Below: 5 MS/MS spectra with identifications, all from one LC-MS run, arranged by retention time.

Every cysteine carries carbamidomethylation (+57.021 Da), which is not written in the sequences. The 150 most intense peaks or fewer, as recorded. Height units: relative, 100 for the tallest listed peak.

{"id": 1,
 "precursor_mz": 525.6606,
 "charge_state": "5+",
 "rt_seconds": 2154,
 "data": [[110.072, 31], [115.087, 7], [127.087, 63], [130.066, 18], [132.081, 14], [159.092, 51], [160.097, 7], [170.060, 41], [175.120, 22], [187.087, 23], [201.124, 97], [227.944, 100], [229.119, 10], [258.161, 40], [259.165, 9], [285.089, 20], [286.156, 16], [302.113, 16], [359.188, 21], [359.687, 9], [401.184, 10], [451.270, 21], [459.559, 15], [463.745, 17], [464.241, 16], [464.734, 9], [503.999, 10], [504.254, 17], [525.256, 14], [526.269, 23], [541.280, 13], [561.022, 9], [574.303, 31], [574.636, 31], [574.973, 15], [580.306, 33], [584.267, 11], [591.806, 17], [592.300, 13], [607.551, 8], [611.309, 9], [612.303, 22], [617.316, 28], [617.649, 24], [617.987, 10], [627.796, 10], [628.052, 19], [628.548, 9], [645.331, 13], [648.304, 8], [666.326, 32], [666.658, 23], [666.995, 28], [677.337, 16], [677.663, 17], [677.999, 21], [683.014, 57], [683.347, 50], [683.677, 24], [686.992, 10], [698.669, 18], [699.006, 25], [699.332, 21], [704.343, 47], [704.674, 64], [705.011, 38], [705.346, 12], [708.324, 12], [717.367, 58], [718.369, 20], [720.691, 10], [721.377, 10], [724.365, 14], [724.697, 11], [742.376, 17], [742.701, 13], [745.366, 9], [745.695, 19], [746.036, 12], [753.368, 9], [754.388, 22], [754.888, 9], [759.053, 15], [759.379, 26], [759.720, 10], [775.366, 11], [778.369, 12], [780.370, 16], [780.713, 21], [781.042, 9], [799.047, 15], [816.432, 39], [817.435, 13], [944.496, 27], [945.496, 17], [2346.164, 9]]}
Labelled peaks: 110.072 = imm(H) | 159.092 = imm(W) | 160.097 = imm(W) isotope | 175.120 = y(1) | 201.124 = DL-CO internal | 229.119 = DL internal | 258.161 = a(2) | 259.165 = a(2) isotope | 286.156 = b(2) | 302.113 = WD internal | 359.188 = y(5) 2+ | 359.687 = y(5) 2+ isotope | 401.184 = b(3) | 451.270 = y(3) | 463.745 = y(7)-H2O 2+ | 464.241 = y(7)-NH3 2+ | 541.280 = y(8) 2+ | 574.303 = y(14) 3+ | 574.636 = y(14) 3+ isotope | 574.973 = y(14) 3+ 2nd isotope | 580.306 = y(4) | 591.806 = y(9) 2+ | 617.316 = y(15) 3+ | 617.649 = y(15) 3+ isotope | 617.987 = y(15) 3+ 2nd isotope | 666.326 = y(16) 3+ | 666.658 = y(16) 3+ isotope | 666.995 = y(16) 3+ 2nd isotope | 704.343 = y(17) 3+ | 704.674 = y(17) 3+ isotope | 705.011 = y(17) 3+ 2nd isotope | 705.346 = y(17) 3+ 3rd isotope | 717.367 = y(5) | 718.369 = y(5) isotope | 754.388 = y(12) 2+ | 754.888 = y(12) 2+ isotope | 780.370 = y(19) 3+ | 816.432 = y(6) | 817.435 = y(6) isotope | 944.496 = y(7) | 945.496 = y(7) isotope
Interpretation: VWDLNM[Oxidation]EGRPVETHQVHEYLR
ID confidence: 0.98
Next best: -
Organism: Mus musculus; Order not fixed by the main ion series: V1-W2, G8-R9, P10-E12, Y19-L20

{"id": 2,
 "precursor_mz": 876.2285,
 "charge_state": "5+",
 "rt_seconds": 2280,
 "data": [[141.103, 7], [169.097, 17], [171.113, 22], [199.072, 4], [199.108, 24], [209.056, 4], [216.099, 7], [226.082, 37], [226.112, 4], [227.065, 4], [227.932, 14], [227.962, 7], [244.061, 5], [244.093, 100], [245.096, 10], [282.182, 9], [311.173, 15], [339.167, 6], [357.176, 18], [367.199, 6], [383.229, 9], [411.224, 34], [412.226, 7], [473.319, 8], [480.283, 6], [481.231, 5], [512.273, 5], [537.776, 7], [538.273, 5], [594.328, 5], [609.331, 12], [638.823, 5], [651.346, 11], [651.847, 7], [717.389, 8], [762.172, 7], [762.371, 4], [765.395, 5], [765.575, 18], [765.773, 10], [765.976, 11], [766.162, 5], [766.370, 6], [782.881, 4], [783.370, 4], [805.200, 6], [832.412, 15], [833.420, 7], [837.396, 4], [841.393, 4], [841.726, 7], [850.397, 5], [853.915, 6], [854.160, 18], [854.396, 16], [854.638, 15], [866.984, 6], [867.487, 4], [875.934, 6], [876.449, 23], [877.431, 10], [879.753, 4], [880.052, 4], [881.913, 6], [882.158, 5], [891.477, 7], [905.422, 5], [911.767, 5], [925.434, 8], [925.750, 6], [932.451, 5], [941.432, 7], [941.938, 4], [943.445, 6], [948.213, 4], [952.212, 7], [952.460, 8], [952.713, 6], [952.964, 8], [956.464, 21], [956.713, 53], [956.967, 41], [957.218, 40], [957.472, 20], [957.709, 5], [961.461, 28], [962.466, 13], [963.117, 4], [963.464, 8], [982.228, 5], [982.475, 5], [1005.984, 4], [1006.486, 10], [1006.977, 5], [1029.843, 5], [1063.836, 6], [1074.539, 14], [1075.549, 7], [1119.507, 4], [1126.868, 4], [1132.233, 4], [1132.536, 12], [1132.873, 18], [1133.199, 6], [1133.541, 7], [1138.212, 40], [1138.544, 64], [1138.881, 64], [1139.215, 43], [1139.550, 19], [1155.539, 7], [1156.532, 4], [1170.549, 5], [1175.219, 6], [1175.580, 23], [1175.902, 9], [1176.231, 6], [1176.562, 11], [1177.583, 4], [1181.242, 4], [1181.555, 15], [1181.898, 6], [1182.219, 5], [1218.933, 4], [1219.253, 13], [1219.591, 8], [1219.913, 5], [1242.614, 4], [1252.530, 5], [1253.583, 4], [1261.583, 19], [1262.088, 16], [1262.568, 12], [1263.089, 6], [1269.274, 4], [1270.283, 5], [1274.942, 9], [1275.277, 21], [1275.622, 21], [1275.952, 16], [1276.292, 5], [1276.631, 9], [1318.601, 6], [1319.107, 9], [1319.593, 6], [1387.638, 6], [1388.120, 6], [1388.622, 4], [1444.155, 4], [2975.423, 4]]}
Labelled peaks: 216.099 = a(2) | 226.082 = b(2)-H2O | 227.065 = b(2)-NH3 | 244.093 = b(2) | 245.096 = b(2) isotope | 282.182 = PAL internal | 339.167 = b(3)-H2O | 357.176 = b(3) | 367.199 = PTPA internal | 383.229 = TPAL internal | 411.224 = PALE internal | 412.226 = PALE internal isotope | 473.319 = y(4) | 480.283 = PTPAL internal | 481.231 = y(8) 2+ | 537.776 = y(9) 2+ | 538.273 = y(9) 2+ isotope | 638.823 = y(11) 2+ | 717.389 = y(6) | 782.881 = y(14) 2+ | 832.412 = y(7) | 833.420 = y(7) isotope | 841.393 = y(23) 3+ | 841.726 = y(23) 3+ isotope | 941.432 = y(17) 2+ | 941.938 = y(17) 2+ isotope | 943.445 = y(8)-H2O | 961.461 = y(8) | 962.466 = y(8) isotope | 963.464 = y(8) 2nd isotope | 1074.539 = y(9) | 1075.549 = y(9) isotope | 1138.212 = y(31) 3+ | 1138.544 = y(31) 3+ isotope | 1138.881 = y(31) 3+ 2nd isotope | 1139.215 = y(31) 3+ 3rd isotope | 1155.539 = y(21) 2+ | 1175.580 = y(10) | 1181.242 = y(32) 3+ | 1218.933 = y(33) 3+ | 1242.614 = y(34) 3+ | 1261.583 = y(23) 2+ | 1262.088 = y(23) 2+ isotope | 1274.942 = y(35) 3+ | 1275.277 = y(35) 3+ isotope | 1275.622 = y(35) 3+ 2nd isotope | 1275.952 = y(35) 3+ 3rd isotope | 1318.601 = y(24) 2+ | 1319.107 = y(24) 2+ isotope
Interpretation: ENIPTPALEPQTTVIHNPDGNKESTESSNTTIEDEDVKAR
ID confidence: 0.90
Next best: -
Organism: Mus musculus; Order not fixed by the main ion series: E1-N2, P4-T5, P10-H16, P18-D19, G20-E23, S24-E26, S27-N29, E35-D36, V37-R40

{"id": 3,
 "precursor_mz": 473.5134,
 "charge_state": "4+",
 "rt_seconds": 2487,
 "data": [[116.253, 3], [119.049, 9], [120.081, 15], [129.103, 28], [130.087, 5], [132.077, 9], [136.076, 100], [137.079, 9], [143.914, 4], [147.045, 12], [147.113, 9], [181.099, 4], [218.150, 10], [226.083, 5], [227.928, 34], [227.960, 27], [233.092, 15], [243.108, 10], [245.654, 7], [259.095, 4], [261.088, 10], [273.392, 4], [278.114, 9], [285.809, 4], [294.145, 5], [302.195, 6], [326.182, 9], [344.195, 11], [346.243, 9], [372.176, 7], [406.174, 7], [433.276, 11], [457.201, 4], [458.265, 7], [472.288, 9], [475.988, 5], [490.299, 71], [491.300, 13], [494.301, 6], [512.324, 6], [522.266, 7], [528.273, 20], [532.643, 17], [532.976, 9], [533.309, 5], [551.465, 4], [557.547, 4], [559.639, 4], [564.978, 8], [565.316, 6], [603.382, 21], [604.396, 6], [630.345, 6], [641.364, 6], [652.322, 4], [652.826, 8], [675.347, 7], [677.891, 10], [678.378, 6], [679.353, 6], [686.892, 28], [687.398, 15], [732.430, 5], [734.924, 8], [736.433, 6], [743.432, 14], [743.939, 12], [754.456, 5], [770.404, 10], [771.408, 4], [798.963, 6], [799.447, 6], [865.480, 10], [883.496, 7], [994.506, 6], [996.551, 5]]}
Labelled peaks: 129.103 = y(1)-H2O | 130.087 = y(1)-NH3 | 136.076 = imm(Y) | 137.079 = imm(Y) isotope | 147.113 = y(1) | 218.150 = y(2) | 243.108 = NQ internal | 245.654 = y(5) 2+ | 259.095 = EE internal | 261.088 = b(2)-NH3 | 278.114 = b(2) | 302.195 = y(6) 2+ | 344.195 = GSKA internal | 346.243 = y(3) | 372.176 = IEE internal | 406.174 = b(3) | 433.276 = y(4) | 458.265 = y(12) 3+ | 490.299 = y(5) | 491.300 = y(5) isotope | 603.382 = y(6) | 630.345 = y(11) 2+ | 677.891 = y(12)-H2O 2+ | 678.378 = y(12)-NH3 2+ | 686.892 = y(12) 2+ | 687.398 = y(12) 2+ isotope | 732.430 = y(7) | 734.924 = y(13)-NH3 2+ | 743.432 = y(13) 2+ | 743.939 = y(13) 2+ isotope | 798.963 = y(14)-NH3 2+
Interpretation: YNQILRIEEELGSKAK
ID confidence: 0.99
Next best: -
Order not fixed by the main ion series: Y1-N2, R6-E9

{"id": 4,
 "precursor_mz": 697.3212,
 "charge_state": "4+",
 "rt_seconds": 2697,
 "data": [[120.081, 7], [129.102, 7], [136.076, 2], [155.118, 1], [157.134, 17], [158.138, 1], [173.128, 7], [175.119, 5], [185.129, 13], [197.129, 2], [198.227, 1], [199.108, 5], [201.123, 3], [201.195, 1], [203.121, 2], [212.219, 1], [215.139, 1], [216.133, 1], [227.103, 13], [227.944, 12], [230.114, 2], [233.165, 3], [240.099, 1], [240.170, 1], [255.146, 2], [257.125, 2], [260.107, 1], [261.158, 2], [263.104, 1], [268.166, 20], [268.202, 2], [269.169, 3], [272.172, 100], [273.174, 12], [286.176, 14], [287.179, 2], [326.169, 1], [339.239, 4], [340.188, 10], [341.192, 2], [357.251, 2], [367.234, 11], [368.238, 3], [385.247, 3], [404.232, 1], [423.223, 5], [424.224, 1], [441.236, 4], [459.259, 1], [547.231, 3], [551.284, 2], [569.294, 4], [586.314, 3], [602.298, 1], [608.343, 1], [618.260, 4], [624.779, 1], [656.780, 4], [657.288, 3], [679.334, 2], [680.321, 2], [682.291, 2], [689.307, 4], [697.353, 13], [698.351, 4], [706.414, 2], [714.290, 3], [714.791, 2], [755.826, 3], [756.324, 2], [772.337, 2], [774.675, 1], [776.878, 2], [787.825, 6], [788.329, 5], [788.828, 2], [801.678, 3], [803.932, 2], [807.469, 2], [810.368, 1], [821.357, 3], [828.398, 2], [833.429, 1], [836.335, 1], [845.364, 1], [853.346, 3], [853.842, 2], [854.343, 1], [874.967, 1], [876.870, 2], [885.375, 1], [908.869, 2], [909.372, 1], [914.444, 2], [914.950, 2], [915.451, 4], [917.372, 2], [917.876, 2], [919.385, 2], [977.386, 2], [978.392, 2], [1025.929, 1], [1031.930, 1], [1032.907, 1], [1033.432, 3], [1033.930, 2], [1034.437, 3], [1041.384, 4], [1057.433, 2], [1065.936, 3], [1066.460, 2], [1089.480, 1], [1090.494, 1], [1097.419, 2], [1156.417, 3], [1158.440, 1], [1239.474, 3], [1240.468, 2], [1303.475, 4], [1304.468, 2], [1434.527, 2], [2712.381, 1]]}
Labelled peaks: 120.081 = imm(F) | 157.134 = a(2) | 158.138 = a(2) isotope | 173.128 = TV-CO internal | 175.119 = y(1) | 185.129 = b(2) | 197.129 = VP internal | 199.108 = PE-CO internal | 201.123 = TV internal | 215.139 = LT internal | 216.133 = SK internal | 227.103 = PE internal | 230.114 = TQ internal | 255.146 = y(2)-NH3 | 257.125 = QQ internal | 260.107 = QM internal | 263.104 = FD internal | 268.166 = b(3)-H2O | 269.169 = b(3)-H2O isotope | 272.172 = y(2) | 273.174 = y(2) isotope | 286.176 = b(3) | 287.179 = b(3) isotope | 340.188 = PEL internal | 341.192 = PEL internal isotope | 357.251 = a(4) | 367.234 = b(4)-H2O | 368.238 = b(4)-H2O isotope | 385.247 = b(4) | 441.236 = PELT internal | 547.231 = y(4) | 569.294 = PELTQ internal | 618.260 = y(5) | 624.779 = y(11)-CH4SO 2+ | 656.780 = y(11) 2+ | 657.288 = y(11) 2+ isotope | 682.291 = y(12)-CH4SO 2+ | 689.307 = y(6) | 697.353 = PELTQQ internal | 698.351 = PELTQQ internal isotope | 706.414 = b(7)-H2O | 714.290 = y(12) 2+ | 714.791 = y(12) 2+ isotope | 755.826 = y(13)-CH4SO 2+ | 756.324 = y(13)-CH4SO 2+ isotope | 772.337 = y(7)-CH4SO | 787.825 = y(13) 2+ | 788.329 = y(13) 2+ isotope | 788.828 = y(13) 2+ 2nd isotope | 807.469 = b(8)-H2O | 836.335 = y(7) | 853.346 = y(14) 2+ | 853.842 = y(14) 2+ isotope | 854.343 = y(14) 2+ 2nd isotope | 885.375 = y(15)-CH4SO 2+ | 908.869 = y(15)-NH3 2+ | 909.372 = y(15)-NH3 2+ isotope | 917.372 = y(15) 2+ | 917.876 = y(15) 2+ isotope | 1031.930 = y(17) 2+ | 1097.419 = y(9)
Interpretation: ALTVPELTQQMFDSKNM[Oxidation]M[Oxidation]AACDPR
ID confidence: 0.99
Next best: -
Order not fixed by the main ion series: A1-L2, P5-L7, T8-Q9, S14-K15, N16-M17, C21-D22

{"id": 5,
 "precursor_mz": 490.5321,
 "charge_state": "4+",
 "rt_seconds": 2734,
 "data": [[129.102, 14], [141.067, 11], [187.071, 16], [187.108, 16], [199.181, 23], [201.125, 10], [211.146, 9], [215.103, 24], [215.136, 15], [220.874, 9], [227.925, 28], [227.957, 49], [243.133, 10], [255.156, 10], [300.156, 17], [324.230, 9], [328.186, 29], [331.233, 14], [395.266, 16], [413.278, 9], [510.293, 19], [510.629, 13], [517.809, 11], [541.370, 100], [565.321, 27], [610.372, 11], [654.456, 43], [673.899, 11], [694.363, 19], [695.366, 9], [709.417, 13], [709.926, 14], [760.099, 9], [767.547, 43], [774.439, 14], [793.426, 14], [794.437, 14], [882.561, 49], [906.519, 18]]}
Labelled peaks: 187.071 = b(2) | 300.156 = b(3) | 517.809 = y(9) 2+ | 565.321 = y(5) | 673.899 = y(12) 2+ | 694.363 = y(6) | 695.366 = y(6) isotope | 709.417 = y(13) 2+ | 793.426 = y(7) | 906.519 = y(8)
Interpretation: ADLLEAQALKLVEGPHVR
ID confidence: 0.99
Next best: -
Order not fixed by the main ion series: A1-D2, L4-E5, Q7-L9, G14-R18

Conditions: The study's record names Mus musculus and Heterocephalus glaber. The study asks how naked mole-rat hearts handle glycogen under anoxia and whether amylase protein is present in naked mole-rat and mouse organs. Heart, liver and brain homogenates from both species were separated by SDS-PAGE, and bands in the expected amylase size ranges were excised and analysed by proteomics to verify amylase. Experimental condition: extract: in-gel tryptic digest. Proteins were cut into peptides with trypsin. Recorded with HCD fragmentation (instrument: Orbitrap Exploris 480).